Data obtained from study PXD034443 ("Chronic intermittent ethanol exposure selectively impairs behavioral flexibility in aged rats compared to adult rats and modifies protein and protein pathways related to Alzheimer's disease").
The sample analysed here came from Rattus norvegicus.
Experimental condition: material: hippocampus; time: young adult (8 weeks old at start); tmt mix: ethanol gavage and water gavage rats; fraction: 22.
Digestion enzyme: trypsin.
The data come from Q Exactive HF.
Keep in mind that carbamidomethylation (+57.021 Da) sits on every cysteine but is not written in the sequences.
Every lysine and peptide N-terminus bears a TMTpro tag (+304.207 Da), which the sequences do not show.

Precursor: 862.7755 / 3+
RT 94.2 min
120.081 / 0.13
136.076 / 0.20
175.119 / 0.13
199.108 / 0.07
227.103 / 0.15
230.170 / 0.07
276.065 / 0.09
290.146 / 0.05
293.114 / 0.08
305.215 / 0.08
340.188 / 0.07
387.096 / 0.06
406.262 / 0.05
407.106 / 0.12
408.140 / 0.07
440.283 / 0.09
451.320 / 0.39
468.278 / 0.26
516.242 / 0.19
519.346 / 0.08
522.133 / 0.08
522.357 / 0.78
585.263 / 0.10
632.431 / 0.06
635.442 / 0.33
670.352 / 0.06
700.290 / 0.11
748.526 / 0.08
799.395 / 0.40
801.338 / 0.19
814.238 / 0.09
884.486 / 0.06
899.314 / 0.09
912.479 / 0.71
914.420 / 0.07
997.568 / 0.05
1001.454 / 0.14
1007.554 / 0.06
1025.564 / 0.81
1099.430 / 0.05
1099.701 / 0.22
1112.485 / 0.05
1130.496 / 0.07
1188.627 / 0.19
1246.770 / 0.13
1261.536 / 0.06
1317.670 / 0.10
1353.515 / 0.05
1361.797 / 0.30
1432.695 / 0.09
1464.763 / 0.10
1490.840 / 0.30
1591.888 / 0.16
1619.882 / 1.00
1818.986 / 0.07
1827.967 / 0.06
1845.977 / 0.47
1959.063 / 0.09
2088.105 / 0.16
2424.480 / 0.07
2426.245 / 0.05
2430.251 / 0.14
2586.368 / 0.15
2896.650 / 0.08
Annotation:
136.076 → imm Y
276.065 → int. DC
293.114 → int. YE
305.215 → intact tag
407.106 → int. DCM
408.140 → int. YED
440.283 → a1+
451.320 → y1+
468.278 → b1+
522.133 → int. DCMD
522.357 → y2+
635.442 → y3+
670.352 → b2+
748.526 → y4+
799.395 → b3+
884.486 → a4+
912.479 → b4+
997.568 → a5+
1007.554 → b5-H2O+
1025.564 → b5+
1188.627 → b6+
1317.670 → b7+
1432.695 → b8+
Matches:
* YW(ox)ELIYEDCMDLIAK: fairly confident
Modified residues: oxidation on W2; Molecular formula: C106[13C]14H182N20[15N]4O34S2; Theoretical neutral mass: 2585.3043 Da; Intensity explained: 48%; Cleavages seen: 12 of 14; Observed mass: 2585.305 Da